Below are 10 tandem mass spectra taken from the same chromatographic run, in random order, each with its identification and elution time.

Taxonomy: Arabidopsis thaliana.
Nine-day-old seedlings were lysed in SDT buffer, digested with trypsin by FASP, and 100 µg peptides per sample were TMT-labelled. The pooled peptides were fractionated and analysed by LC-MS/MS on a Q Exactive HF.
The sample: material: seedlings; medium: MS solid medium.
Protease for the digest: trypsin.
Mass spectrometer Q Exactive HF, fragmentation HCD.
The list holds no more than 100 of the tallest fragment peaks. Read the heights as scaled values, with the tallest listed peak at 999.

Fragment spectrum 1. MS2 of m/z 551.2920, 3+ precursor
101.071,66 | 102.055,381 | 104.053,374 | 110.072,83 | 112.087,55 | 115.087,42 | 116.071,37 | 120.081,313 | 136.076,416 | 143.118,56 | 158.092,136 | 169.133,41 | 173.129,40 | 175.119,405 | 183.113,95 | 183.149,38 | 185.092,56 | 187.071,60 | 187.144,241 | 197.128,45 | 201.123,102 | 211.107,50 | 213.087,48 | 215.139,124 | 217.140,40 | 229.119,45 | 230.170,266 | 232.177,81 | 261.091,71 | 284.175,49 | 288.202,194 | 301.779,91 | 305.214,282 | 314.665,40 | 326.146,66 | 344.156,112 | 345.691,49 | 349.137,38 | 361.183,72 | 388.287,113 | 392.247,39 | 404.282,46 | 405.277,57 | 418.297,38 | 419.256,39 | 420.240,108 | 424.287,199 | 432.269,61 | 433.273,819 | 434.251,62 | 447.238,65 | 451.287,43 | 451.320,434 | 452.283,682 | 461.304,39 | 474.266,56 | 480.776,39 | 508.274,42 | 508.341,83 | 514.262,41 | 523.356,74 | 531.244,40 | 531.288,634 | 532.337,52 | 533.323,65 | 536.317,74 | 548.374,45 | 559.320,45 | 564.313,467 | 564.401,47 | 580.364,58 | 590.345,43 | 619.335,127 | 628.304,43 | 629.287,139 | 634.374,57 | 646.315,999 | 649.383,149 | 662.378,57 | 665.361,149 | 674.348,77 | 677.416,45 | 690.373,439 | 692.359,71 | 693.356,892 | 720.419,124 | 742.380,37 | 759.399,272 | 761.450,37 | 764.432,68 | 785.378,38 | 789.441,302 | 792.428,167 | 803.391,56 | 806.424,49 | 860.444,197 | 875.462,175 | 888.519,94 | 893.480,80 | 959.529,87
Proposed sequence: [TMTpro]-QMEVTIN[Deamidated]GIGER
Probability correct: 99%
Other possibilities: none close
Interpreted peaks: {"101.07": "immonium Q", "102.06": "immonium E", "104.05": "immonium M", "112.09": "immonium R-NH3", "158.09": "y1-NH3+", "173.13": "int. VT-CO", "175.12": "y1+", "183.11": "int. VT-H2O", "187.07": "int. GE", "187.14": "int. TI-CO", "197.13": "int. TI-H2O", "201.12": "int. VT", "211.11": "int. EV-H2O", "215.14": "int. TI", "229.12": "int. EV", "261.09": "int. ME", "305.21": "tag ion", "344.16": "y3-NH3+", "361.18": "y3+", "405.28": "a1+", "433.27": "b1+", "474.27": "y4+", "514.26": "y5-NH3+", "531.29": "y5+", "536.32": "a2+", "564.31": "b2+", "628.30": "y6-H2O+", "629.29": "y6-NH3+", "646.32": "y6+", "665.36": "a3+", "693.36": "b3+", "759.40": "y7+", "764.43": "a4+", "792.43": "b4+", "860.44": "y8+", "875.46": "b5-H2O+", "893.48": "b5+"}
Recorded at 58.6 min

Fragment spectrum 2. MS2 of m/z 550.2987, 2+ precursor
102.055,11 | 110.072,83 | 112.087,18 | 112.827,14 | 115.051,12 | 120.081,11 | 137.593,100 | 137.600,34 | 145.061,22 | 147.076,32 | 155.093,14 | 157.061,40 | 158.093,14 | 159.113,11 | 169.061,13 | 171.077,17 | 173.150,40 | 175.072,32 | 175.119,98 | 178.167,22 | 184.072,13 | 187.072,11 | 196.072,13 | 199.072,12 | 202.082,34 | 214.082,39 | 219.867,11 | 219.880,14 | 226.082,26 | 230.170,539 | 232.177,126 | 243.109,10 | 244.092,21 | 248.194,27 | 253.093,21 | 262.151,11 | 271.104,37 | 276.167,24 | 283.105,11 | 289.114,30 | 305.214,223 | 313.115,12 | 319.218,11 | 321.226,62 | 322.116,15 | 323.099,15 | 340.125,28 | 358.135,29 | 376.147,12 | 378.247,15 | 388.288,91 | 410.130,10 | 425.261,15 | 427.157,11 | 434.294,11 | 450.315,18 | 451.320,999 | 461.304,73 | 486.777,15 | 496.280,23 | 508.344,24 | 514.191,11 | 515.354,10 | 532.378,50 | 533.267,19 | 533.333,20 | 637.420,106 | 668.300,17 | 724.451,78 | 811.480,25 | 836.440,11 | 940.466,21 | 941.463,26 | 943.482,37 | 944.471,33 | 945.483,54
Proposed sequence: SSGGSSSVK[TMTpro]
Probability correct: 99%
Other possibilities: none close
Interpreted peaks: {"147.08": "a2+", "157.06": "b2-H2O+", "175.07": "b2+", "184.07": "int. SGG-H2O", "202.08": "int. SGG", "214.08": "b3-H2O+", "271.10": "b4-H2O+", "289.11": "b4+", "305.21": "tag ion", "358.14": "b5-H2O+", "376.15": "b5+", "434.29": "y1-NH3+", "451.32": "y1+", "532.38": "y2-H2O+", "637.42": "y3+", "724.45": "y4+", "811.48": "y5+"}
Recorded at 13.1 min

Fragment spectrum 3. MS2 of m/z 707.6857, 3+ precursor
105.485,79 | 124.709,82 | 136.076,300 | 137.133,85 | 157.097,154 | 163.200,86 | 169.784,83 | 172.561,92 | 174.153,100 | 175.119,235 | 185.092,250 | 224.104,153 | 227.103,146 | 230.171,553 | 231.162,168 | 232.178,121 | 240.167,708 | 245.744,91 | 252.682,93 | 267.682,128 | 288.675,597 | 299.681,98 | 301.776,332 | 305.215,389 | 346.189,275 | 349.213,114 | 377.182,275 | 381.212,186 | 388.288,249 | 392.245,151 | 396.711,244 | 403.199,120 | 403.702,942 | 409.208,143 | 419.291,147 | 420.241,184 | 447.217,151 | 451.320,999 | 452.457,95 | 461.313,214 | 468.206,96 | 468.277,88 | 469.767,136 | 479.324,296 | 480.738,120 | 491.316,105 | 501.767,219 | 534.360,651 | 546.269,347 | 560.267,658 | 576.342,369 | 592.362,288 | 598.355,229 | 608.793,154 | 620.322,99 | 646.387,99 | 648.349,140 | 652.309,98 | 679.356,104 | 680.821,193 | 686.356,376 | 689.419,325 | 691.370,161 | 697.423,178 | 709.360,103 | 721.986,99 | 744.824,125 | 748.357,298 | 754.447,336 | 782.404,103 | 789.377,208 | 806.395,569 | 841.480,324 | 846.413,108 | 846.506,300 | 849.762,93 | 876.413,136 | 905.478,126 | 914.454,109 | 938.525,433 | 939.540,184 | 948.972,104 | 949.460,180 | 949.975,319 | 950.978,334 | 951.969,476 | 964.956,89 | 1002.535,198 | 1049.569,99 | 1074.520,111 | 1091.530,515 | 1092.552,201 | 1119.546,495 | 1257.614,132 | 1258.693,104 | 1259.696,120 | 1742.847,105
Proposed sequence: [TMTpro]-RN[Deamidated]DDSPEPSGYM[Oxidation]K[TMTpro]
Probability correct: 99%
Other possibilities: none close
Interpreted peaks: {"136.08": "immonium Y", "231.16": "b1++", "267.68": "y2-CH4SO++", "288.68": "b2++", "299.68": "y2++", "305.22": "tag ion", "346.19": "b3++", "349.21": "y3-CH4SO++", "381.21": "y3++", "403.70": "b4++", "447.22": "b5++", "451.32": "y1+", "461.31": "b1+", "468.21": "int. PEPSG", "469.77": "y6-CH4SO++", "501.77": "y6++", "534.36": "y2-CH4SO+", "560.27": "b7++", "576.34": "b2+", "598.36": "y2+", "608.79": "b8++", "652.31": "b9++", "680.82": "b10++", "686.36": "p-CH4SO+++", "691.37": "b3+", "697.42": "y3-CH4SO+", "754.45": "y4-CH4SO+", "789.38": "b4-NH3+", "806.40": "b4+", "841.48": "y5-CH4SO+", "905.48": "y5+", "938.53": "y6-CH4SO+", "1002.54": "y6+"}
Recorded at 30.5 min

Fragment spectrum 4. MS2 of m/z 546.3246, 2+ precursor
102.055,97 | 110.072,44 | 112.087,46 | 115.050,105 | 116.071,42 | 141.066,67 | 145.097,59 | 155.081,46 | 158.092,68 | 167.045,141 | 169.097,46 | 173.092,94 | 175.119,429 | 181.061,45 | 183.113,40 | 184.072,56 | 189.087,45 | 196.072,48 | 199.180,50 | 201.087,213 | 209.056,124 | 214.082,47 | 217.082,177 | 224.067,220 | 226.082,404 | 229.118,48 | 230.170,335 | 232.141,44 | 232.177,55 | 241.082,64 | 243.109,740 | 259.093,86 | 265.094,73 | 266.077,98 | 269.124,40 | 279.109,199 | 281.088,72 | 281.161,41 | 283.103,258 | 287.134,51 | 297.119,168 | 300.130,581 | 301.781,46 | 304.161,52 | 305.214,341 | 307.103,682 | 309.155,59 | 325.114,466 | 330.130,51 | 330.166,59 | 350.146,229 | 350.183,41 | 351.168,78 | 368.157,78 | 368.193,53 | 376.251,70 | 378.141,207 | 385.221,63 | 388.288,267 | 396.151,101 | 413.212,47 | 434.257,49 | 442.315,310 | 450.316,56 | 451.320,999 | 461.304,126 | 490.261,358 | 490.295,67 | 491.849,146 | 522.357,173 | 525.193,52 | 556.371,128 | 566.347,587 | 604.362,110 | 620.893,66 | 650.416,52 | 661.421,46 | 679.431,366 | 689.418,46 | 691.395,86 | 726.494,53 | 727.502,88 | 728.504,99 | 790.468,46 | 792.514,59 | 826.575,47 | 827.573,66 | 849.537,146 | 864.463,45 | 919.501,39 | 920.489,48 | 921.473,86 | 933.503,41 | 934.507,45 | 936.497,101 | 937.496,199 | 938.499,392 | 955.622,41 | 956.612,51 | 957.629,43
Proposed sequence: NQGLIDK[TMTpro]
Probability correct: 98%
Other possibilities: none close
Interpreted peaks: {"226.08": "b2-NH3+", "243.11": "b2+", "283.10": "b3-NH3+", "300.13": "b3+", "305.21": "tag ion", "385.22": "a4+", "413.21": "b4+", "451.32": "y1+", "566.35": "y2+", "661.42": "y3-H2O+", "679.43": "y3+", "792.51": "y4+", "849.54": "y5+"}
Recorded at 35.9 min

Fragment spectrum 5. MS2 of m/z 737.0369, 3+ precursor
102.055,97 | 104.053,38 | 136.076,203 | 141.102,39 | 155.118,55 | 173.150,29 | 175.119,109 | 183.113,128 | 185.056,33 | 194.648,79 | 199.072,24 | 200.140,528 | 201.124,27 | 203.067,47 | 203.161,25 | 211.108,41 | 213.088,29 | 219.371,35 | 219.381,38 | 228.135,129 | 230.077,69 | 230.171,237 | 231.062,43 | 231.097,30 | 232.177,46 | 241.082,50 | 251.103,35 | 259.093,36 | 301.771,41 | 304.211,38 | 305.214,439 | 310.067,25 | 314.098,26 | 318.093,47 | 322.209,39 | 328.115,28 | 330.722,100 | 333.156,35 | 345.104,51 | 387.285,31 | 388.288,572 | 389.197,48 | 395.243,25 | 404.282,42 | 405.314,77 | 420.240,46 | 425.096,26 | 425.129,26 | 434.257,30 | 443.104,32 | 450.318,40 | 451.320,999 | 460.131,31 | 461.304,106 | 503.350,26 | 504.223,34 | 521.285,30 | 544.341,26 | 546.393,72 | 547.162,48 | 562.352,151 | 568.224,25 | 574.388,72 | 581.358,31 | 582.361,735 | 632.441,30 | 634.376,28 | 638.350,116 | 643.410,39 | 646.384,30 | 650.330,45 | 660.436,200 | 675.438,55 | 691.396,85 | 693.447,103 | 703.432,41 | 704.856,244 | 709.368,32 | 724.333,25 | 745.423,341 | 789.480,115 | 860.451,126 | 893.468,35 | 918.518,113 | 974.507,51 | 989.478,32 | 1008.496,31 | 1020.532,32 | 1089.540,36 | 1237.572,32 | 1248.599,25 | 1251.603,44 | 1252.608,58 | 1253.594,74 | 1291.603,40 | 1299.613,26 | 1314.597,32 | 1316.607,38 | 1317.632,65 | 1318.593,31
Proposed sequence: NLK[TMTpro]EESDDNDYMK[TMTpro]
Probability correct: 99%
Other possibilities: none close
Interpreted peaks: {"102.06": "immonium E", "104.05": "immonium M", "136.08": "immonium Y", "185.06": "int. SD-H2O", "200.14": "a2+", "203.07": "int. SD", "211.11": "b2-NH3+", "228.14": "b2+", "230.08": "int. DN", "231.06": "int. DD", "231.10": "int. EE-CO", "241.08": "int. EE-H2O", "259.09": "int. EE", "305.21": "tag ion", "318.09": "int. SDD", "322.21": "b3-NH3++", "330.72": "b3++", "345.10": "int. DDN", "395.24": "b4++", "451.32": "y1+", "460.13": "int. DDND", "544.34": "int. K[TMTpro]E-H2O", "546.39": "int. LK[TMTpro]", "562.35": "int. K[TMTpro]E", "582.36": "y2+", "632.44": "a3+", "643.41": "b3-NH3+", "660.44": "b3+", "675.44": "int. LK[TMTpro]E", "691.40": "int. K[TMTpro]EE", "724.33": "b10-NH3++", "745.42": "y3+", "789.48": "b4+", "860.45": "y4+", "918.52": "b5+"}
Recorded at 42.4 min

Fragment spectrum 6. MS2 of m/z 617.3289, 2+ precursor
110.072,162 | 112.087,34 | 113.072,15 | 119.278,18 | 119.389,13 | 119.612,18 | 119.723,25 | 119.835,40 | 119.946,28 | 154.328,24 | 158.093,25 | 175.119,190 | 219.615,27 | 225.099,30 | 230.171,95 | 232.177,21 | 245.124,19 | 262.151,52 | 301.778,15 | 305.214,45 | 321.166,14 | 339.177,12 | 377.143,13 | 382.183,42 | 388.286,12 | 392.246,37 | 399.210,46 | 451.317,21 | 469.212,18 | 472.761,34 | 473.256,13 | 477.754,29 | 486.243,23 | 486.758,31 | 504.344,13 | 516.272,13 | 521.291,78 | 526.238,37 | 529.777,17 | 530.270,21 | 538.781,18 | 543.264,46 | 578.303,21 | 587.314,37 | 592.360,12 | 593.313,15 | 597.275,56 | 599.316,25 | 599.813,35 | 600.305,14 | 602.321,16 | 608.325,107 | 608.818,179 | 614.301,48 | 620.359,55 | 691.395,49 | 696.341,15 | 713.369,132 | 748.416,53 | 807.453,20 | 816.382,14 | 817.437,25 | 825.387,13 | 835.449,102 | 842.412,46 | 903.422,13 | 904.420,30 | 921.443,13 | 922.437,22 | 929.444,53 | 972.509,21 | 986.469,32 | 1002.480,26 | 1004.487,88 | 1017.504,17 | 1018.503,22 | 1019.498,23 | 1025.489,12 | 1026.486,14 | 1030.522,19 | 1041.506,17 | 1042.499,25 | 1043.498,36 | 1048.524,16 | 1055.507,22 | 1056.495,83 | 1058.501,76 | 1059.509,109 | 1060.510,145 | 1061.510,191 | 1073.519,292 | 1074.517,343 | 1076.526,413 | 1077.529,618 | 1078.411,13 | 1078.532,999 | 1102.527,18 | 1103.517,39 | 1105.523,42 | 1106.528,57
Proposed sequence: [TMTpro]-SEVAGSHSR
Probability correct: 99%
Other possibilities: none close
Interpreted peaks: {"110.07": "immonium H", "112.09": "immonium R-NH3", "158.09": "y1-NH3+", "175.12": "y1+", "245.12": "y2-NH3+", "262.15": "y2+", "305.21": "tag ion", "382.18": "y3-NH3+", "392.25": "b1+", "399.21": "y3+", "469.21": "y4-NH3+", "477.75": "b7-H2O++", "486.24": "y4+", "486.76": "b7++", "521.29": "b2+", "526.24": "y5-NH3+", "530.27": "b8++", "543.26": "y5+", "592.36": "a3+", "597.28": "y6-NH3+", "608.33": "p-H2O++", "608.82": "p-NH3++", "614.30": "y6+", "620.36": "b3+", "691.40": "b4+", "696.34": "y7-NH3+", "713.37": "y7+", "748.42": "b5+", "807.45": "a6+", "817.44": "b6-H2O+", "825.39": "y8-NH3+", "835.45": "b6+", "842.41": "y8+", "972.51": "b7+"}
Recorded at 11.1 min

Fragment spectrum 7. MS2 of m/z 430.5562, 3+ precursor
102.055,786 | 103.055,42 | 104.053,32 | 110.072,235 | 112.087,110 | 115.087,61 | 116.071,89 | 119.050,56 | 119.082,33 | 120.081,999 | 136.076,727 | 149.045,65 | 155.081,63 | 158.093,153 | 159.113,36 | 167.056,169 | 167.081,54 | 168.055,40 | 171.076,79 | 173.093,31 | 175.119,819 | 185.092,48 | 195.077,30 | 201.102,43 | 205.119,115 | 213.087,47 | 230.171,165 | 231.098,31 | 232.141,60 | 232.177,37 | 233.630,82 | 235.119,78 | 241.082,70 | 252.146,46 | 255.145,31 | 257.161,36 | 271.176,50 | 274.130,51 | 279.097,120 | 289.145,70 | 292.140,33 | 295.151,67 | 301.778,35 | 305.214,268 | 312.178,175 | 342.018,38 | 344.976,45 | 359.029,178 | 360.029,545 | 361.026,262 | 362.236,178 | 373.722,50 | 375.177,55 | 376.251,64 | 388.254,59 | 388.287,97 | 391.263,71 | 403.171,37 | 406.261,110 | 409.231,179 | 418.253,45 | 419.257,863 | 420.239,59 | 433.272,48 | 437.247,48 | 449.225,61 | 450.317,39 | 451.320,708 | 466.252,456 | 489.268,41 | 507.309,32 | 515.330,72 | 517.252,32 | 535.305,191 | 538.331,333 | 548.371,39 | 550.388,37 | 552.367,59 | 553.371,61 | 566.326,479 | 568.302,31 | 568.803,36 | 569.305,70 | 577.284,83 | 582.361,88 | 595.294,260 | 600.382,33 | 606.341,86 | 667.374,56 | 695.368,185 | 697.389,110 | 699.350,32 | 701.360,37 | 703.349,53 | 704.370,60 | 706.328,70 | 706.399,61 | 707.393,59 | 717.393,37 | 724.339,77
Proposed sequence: [TMTpro]-GGFEEGPHR
Probability correct: 99%
Other possibilities: none close
Interpreted peaks: {"102.06": "immonium E", "110.07": "immonium H", "112.09": "immonium R-NH3", "120.08": "immonium F", "155.08": "int. GP", "158.09": "y1-NH3+", "175.12": "y1+", "205.12": "y3++", "233.63": "y4++", "235.12": "int. PH", "289.15": "y5-H2O++", "292.14": "int. GPH", "295.15": "y2-NH3+", "305.21": "tag ion", "312.18": "y2+", "362.24": "b1+", "391.26": "a2+", "409.23": "y3+", "419.26": "b2+", "449.23": "y4-NH3+", "466.25": "y4+", "538.33": "a3+", "566.33": "b3+", "577.28": "y5-H2O+", "595.29": "y5+", "667.37": "a4+", "695.37": "b4+", "706.33": "y6-H2O+", "724.34": "y6+"}
Recorded at 23.3 min

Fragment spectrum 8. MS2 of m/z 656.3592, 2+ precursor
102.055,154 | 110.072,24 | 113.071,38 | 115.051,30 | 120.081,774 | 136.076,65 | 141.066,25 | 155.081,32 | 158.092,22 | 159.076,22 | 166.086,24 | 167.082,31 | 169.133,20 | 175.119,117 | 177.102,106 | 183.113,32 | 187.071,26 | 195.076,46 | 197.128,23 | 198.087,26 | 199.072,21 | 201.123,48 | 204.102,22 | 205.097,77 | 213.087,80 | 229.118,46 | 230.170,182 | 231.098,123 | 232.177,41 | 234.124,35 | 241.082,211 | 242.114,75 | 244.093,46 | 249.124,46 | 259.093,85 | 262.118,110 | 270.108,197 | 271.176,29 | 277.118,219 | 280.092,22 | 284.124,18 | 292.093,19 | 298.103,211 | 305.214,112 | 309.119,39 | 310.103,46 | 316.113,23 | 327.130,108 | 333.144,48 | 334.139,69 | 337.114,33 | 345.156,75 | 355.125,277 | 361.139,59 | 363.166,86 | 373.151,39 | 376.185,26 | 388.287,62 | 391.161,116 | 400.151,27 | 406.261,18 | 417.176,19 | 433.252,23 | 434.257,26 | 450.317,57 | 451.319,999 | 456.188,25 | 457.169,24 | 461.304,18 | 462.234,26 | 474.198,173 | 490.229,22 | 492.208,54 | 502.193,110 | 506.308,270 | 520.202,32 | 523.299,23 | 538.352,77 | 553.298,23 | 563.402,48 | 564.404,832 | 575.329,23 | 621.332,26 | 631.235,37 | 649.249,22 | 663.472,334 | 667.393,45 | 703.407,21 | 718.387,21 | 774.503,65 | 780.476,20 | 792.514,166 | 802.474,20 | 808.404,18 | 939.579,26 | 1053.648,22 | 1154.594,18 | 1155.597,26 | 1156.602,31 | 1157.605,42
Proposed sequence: EEGGFEVIK[TMTpro]
Probability correct: 99%
Other possibilities: none close
Interpreted peaks: {"102.06": "a1+", "115.05": "int. GG", "120.08": "immonium F", "159.08": "int. EG-CO", "177.10": "int. GF-CO", "187.07": "int. EG", "201.12": "int. EV-CO", "205.10": "int. GF", "229.12": "int. EV", "231.10": "a2+", "241.08": "b2-H2O+", "244.09": "int. EGG", "249.12": "int. FE-CO", "259.09": "b2+", "262.12": "int. GGF", "277.12": "int. FE", "298.10": "b3-H2O+", "305.21": "tag ion", "316.11": "b3+", "334.14": "int. GFE", "355.13": "b4-H2O+", "376.19": "int. FEV", "391.16": "int. EGGF", "451.32": "y1+", "492.21": "a5+", "502.19": "b5-H2O+", "520.20": "b5+", "564.40": "y2+", "631.24": "b6-H2O+", "649.25": "b6+", "663.47": "y3+", "774.50": "y4-H2O+", "792.51": "y4+", "939.58": "y5+"}
Recorded at 55.8 min

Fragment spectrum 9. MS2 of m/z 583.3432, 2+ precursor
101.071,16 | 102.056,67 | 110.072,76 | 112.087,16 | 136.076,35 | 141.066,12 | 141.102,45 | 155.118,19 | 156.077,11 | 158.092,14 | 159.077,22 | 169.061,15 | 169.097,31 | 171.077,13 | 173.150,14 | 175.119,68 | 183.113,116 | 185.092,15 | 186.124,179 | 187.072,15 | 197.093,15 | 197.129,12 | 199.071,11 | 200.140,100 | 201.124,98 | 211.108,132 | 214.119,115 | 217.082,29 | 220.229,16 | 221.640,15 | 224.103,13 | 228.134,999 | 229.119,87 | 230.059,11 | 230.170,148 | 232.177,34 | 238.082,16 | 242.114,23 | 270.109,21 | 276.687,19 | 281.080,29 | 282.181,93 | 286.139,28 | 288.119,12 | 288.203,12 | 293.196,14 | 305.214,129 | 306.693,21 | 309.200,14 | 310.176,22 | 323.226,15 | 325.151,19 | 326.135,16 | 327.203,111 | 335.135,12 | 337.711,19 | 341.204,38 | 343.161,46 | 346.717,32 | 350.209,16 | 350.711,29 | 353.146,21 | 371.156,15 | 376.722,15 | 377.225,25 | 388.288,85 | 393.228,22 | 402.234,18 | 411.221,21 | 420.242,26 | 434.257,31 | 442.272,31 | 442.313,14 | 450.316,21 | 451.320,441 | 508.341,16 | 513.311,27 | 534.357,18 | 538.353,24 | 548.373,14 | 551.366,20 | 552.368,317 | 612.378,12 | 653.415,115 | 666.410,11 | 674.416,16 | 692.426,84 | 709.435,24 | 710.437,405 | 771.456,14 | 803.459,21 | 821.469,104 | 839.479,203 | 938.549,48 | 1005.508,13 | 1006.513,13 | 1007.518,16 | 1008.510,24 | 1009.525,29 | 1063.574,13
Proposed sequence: INVEGTTK[TMTpro]
Probability correct: 99%
Other possibilities: none close
Interpreted peaks: {"102.06": "immonium E", "141.07": "int. GT-H2O", "159.08": "int. GT", "169.06": "int. EG-H2O", "186.12": "int. NV-CO", "187.07": "int. EG", "200.14": "a2+", "201.12": "int. VE-CO", "211.11": "b2-NH3+", "214.12": "int. NV", "228.13": "b2+", "229.12": "int. VE", "270.11": "int. EGT-H2O", "286.14": "int. VEG", "288.12": "int. EGT", "305.21": "tag ion", "310.18": "b3-NH3+", "325.15": "int. NVE-H2O", "327.20": "b3+", "343.16": "int. NVE", "346.72": "y4-H2O++", "420.24": "y5++", "451.32": "y1+", "534.36": "y2-H2O+", "552.37": "y2+", "653.42": "y3+", "692.43": "y4-H2O+", "710.44": "y4+", "821.47": "y5-H2O+", "839.48": "y5+", "938.55": "y6+"}
Recorded at 28.5 min

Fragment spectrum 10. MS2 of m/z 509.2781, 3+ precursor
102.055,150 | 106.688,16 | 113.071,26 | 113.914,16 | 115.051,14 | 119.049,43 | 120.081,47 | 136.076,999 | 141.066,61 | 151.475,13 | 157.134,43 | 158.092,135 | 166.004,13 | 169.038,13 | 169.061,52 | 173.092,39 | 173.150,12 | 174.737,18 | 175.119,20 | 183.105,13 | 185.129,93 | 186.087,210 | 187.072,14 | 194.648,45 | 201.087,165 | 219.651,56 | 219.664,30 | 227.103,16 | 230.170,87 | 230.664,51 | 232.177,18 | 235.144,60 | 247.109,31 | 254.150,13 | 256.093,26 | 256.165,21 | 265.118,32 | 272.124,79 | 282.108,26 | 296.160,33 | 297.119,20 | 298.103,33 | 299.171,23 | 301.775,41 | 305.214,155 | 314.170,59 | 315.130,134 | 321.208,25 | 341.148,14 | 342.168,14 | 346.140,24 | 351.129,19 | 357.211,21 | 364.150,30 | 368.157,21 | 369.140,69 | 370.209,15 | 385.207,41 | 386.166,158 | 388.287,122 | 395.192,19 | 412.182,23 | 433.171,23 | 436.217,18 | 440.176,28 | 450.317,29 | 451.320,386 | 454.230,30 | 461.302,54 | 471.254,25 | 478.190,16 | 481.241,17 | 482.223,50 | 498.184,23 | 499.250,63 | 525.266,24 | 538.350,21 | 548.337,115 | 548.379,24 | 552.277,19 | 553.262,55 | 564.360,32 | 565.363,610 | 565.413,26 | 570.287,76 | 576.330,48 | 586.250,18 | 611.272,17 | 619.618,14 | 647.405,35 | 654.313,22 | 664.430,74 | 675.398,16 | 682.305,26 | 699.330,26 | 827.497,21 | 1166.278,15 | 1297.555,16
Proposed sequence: NAEALAEYVNK[TMTpro]
Probability correct: 99%
Other possibilities: none close
Interpreted peaks: {"102.06": "immonium E", "136.08": "immonium Y", "157.13": "int. AL-CO", "158.09": "a2+", "169.06": "b2-NH3+", "173.09": "int. AE-CO", "185.13": "int. AL", "186.09": "b2+", "201.09": "int. AE", "256.17": "int. ALA", "272.12": "int. AEA", "296.16": "int. EAL-H2O", "297.12": "b3-H2O+", "298.10": "b3-NH3+", "305.21": "tag ion", "314.17": "int. EAL", "315.13": "b3+", "346.14": "int. AEY-H2O", "364.15": "int. AEY", "368.16": "b4-H2O+", "369.14": "b4-NH3+", "385.21": "int. AEAL", "386.17": "b4+", "451.32": "y1+", "471.25": "a5+", "481.24": "b5-H2O+", "482.22": "b5-NH3+", "499.25": "b5+", "548.34": "y2-NH3+", "552.28": "b6-H2O+", "553.26": "b6-NH3+", "565.36": "y2+", "570.29": "b6+", "647.41": "y3-NH3+", "664.43": "y3+", "682.31": "b7-NH3+", "699.33": "b7+", "827.50": "y4+"}
Recorded at 56.7 min